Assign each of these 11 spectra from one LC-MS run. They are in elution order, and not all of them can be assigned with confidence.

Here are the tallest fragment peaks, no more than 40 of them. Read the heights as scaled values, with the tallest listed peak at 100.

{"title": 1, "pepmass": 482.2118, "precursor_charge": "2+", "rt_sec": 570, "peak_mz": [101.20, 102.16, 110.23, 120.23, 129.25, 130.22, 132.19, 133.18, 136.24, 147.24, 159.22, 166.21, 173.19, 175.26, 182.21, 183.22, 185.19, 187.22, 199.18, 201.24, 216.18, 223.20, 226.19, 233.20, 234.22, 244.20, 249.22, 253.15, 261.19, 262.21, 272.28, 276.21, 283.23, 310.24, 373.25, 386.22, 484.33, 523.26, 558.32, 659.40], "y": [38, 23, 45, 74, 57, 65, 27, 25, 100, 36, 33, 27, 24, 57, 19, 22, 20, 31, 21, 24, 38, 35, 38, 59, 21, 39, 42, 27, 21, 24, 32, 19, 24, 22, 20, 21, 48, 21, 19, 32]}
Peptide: unassigned

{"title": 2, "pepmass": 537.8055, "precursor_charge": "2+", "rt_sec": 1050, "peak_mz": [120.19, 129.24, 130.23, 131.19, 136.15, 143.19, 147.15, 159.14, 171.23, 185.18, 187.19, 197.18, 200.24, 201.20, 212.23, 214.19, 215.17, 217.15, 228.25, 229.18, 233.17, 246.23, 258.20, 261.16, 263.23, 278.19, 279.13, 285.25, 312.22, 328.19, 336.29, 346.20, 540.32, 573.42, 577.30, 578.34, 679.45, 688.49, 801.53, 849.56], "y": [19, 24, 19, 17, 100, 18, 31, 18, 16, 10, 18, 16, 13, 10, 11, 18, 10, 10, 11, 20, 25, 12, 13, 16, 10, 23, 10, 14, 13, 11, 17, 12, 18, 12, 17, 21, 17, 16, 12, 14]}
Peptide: EVVVIESATK (tentative, 45%)
Peak annotations: 147.15 (y1), 229.18 (b2), 328.19 (b3), 540.32 (b5)

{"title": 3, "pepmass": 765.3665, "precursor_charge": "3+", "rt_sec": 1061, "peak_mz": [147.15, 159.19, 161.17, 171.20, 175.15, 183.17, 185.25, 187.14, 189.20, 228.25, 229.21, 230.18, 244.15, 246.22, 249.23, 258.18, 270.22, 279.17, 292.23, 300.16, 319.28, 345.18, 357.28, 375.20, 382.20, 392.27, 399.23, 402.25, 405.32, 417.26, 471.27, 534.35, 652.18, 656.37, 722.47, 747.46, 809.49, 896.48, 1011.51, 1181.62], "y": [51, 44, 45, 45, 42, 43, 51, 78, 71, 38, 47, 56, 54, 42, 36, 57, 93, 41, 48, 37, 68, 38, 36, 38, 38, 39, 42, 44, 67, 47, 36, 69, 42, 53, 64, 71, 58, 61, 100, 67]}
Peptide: unassigned

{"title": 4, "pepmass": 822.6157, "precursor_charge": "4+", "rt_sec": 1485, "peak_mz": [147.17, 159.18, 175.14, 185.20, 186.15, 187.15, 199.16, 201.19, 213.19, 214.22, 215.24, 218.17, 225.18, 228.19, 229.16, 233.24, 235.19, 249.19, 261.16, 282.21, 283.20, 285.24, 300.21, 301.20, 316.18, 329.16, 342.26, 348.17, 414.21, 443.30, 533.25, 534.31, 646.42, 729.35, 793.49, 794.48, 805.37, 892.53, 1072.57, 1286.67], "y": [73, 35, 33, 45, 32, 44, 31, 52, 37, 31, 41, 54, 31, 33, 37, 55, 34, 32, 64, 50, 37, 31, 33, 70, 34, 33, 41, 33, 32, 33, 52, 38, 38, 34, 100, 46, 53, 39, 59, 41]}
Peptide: unassigned

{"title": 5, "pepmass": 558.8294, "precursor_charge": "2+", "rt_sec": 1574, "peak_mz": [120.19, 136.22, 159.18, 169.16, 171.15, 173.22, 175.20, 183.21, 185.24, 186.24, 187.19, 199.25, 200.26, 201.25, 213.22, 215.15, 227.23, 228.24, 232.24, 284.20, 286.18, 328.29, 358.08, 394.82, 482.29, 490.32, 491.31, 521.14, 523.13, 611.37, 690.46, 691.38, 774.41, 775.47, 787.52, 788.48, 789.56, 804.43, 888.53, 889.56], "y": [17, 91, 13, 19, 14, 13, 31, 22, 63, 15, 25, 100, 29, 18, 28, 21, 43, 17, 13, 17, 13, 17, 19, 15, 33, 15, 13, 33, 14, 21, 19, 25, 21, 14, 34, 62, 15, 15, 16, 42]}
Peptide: unknown

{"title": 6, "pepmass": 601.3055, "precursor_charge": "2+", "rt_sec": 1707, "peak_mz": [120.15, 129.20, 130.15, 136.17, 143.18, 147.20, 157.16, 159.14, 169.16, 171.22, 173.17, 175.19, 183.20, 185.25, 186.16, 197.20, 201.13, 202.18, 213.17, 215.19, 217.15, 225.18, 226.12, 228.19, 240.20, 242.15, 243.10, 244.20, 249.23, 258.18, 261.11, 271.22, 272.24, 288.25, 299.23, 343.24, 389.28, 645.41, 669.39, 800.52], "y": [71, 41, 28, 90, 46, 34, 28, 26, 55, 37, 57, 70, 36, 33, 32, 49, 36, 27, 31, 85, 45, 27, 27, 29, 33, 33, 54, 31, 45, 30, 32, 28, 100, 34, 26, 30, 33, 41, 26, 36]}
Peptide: GLQEEIDEIR (leaning, 70%); else RNRWDETPK (doubtful, 5%)
Peak annotations under the best match: 143.18 (a2), 157.16 (y1-H2O), 171.22 (b2), 175.19 (y1), 271.22 (a3 or y2-NH3), 288.25 (y2), 299.23 (b3), 645.41 (y5)

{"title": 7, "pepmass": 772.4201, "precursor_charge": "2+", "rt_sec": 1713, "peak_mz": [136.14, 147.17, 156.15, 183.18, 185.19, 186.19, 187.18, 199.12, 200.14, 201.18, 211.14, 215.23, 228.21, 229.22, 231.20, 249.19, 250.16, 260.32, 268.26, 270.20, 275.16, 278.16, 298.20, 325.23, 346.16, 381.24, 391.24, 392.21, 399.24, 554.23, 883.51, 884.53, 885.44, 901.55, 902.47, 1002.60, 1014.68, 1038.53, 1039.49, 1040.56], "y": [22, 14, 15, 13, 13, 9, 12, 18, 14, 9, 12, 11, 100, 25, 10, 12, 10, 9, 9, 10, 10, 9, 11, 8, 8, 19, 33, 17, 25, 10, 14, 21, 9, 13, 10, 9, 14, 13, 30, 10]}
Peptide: ESVTLLQQENAALK (fairly confident, 90%)
Calculated mass: 1542.8253 Da
Mass error: +0.2 ppm
Intensity explained: 23%
From protein: Pre-mRNA-splicing regulator WTAP isoform X1 (552833, A0A7M7GTK8)
Residues: 261-274
Species: Apis mellifera
Peak annotations: 147.17 (y1), 199.12 (b2-H2O), 260.32 (y2), 298.20 (b3-H2O), 399.24 (b4-H2O), 883.51 (y8-H2O), 884.53 (y8-NH3), 885.44 (y8-NH3 isotope), 901.55 (y8), 1014.68 (y9)

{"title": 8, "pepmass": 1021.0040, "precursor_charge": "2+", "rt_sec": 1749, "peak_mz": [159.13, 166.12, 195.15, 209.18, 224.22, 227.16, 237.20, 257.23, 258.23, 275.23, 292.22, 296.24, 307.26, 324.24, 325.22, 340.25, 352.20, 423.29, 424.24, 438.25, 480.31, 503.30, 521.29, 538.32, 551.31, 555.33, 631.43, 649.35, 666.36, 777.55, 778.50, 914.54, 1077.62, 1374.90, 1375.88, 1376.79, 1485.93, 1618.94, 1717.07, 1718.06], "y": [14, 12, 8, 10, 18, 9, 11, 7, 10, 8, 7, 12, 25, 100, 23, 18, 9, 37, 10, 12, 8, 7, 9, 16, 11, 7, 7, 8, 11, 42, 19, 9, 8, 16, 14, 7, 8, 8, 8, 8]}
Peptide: M(+15.99)NSDSARIVLNNATDYIK (leaning, 75%)
Peak annotations: 423.29 (y3), 424.24 (y3 isotope), 521.29 (y4-NH3), 538.32 (y4), 551.31 (b5), 666.36 (b12 2+), 1485.93 (b14-H2O), 1618.94 (b15)

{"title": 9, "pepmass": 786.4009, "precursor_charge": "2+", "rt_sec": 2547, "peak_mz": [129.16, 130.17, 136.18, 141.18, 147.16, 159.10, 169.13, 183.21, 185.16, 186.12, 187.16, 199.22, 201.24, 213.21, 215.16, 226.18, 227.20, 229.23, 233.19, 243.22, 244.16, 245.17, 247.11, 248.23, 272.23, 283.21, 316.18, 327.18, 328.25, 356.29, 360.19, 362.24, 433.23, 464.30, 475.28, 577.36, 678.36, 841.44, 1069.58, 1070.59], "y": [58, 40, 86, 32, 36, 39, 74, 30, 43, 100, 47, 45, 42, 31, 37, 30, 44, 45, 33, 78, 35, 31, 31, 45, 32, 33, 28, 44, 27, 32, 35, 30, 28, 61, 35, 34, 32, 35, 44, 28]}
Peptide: GQGFIDIYTLSETK (confident, 99%)
Calculated mass: 1570.7879 Da
Mass error: -0.4 ppm
Intensity explained: 50%
From protein: 2-oxoglutarate and iron-dependent oxygenase domain-containing protein 3 (LOC412272, A0A7M7IJI4)
Residues: 158-171
Species: Apis mellifera
Peak annotations: 129.16 (y1-H2O), 136.18 (immonium Y), 147.16 (y1), 169.13 (b2-NH3), 186.12 (b2), 215.16 (a3), 226.18 (b3-NH3), 243.22 (b3), 248.23 (y2), 362.24 (a4), 464.30 (y4), 475.28 (a5), 577.36 (y5), 678.36 (y6), 841.44 (y7), 1069.58 (y9), 1070.59 (y9 isotope)

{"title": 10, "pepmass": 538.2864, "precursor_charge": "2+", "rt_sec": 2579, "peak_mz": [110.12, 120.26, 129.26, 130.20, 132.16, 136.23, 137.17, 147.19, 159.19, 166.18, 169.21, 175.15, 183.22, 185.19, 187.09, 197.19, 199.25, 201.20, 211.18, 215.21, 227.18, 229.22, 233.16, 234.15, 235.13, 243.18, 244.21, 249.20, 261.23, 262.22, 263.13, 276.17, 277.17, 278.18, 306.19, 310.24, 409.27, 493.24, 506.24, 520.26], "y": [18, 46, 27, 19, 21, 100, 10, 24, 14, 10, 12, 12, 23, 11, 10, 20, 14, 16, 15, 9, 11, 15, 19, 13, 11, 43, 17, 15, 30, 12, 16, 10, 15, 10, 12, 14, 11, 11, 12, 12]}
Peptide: no peptide assigned

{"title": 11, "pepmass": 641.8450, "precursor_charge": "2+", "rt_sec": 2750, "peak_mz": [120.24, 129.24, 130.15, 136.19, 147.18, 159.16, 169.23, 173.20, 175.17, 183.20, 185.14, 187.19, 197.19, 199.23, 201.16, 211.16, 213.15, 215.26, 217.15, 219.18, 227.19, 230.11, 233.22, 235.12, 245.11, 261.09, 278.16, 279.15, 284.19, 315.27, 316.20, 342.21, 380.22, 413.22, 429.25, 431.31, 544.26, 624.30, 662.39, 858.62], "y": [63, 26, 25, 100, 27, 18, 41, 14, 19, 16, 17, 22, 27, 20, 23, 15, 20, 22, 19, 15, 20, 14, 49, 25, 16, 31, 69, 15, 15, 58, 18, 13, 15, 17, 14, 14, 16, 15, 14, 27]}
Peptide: YNFPVSFLPAK (fairly confident, 90%)
Calculated mass: 1281.6758 Da
Mass error: -0.2 ppm
Intensity explained: 33%
From protein: Sphingomyelin phosphodiesterase 4 (LOC551484, A0A7M7L2Z3)
Residues: 101-111
Species: Apis mellifera
Peak annotations: 120.24 (immonium F), 129.24 (y1-H2O), 147.18 (y1), 201.16 (y2-NH3), 261.09 (b2-NH3), 278.16 (b2), 315.27 (y3), 662.39 (y6), 858.62 (y8)

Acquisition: Organism(s): Apis mellifera. The sample: material: hemocytes; extract: cell-surface tryptic shaving peptides. The protease here was trypsin. Precursors were fragmented using HCD; instrument: Orbitrap Exploris 240. MS2 resolution: low (0.5 m/z tolerance).